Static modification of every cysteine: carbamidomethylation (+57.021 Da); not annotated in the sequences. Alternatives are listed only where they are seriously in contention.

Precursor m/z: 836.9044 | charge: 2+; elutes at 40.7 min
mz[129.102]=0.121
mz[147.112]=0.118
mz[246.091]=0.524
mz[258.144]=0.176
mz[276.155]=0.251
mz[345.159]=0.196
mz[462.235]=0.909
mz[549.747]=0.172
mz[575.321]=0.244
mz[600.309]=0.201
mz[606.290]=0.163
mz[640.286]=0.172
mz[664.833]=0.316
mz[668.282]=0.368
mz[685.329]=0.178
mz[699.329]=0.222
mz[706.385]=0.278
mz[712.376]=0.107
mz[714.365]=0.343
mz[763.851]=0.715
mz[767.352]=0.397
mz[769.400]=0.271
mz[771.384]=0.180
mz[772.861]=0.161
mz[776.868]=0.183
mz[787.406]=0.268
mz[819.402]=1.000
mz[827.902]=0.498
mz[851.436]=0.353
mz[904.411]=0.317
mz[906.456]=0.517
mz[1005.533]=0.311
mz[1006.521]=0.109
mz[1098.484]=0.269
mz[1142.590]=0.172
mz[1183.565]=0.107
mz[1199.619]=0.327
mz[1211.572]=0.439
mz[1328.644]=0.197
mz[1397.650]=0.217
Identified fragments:
y1 +K: 147.112
y2 +E: 276.155
y3 +W: 462.235
y4 +I: 575.321
y5 +H: 712.376
y6 +G: 769.400
y7 +H: 906.456
y8 +V: 1005.533
y9 +H: 1142.590
y10 +G: 1199.619
y10^2: 600.309
y11 +E: 1328.644
y11^2: 664.833
y12^2 +V: 714.365
y13^2 +N: 771.384
b2 +MN: 246.091
b3 +V: 345.159
b6 +EGH: 668.282
b7 +V: 767.352
b8 +H: 904.411
b10 +GH: 1098.484
b10^2: 549.747
b11 +I: 1211.572
b11^2: 606.290
b12 +W: 1397.650
b12^2: 699.329
b13^2 +E: 763.851
y1-18: 129.102
y2-18: 258.144
a6: 640.286
precursor-18^2: 827.902
Putative peptide: MNVEGHVHGHIWEK (firm, 99%)
Mods: none
Monoisotopic mass: 1671.7940 Da
Intensity explained: 78%
Backbone bonds with an ion: 13 of 13
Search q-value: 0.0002
Observed mass: 1671.794 Da
Residues whose order the peaks leave open: none

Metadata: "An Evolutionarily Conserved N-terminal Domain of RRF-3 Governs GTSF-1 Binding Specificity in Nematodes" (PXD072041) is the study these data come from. Species in the dataset: Caenorhabditis briggsae and Pristionchus pacificus. Digest: trypsin. Fragmentation: HCD; instrument: Q Exactive Plus.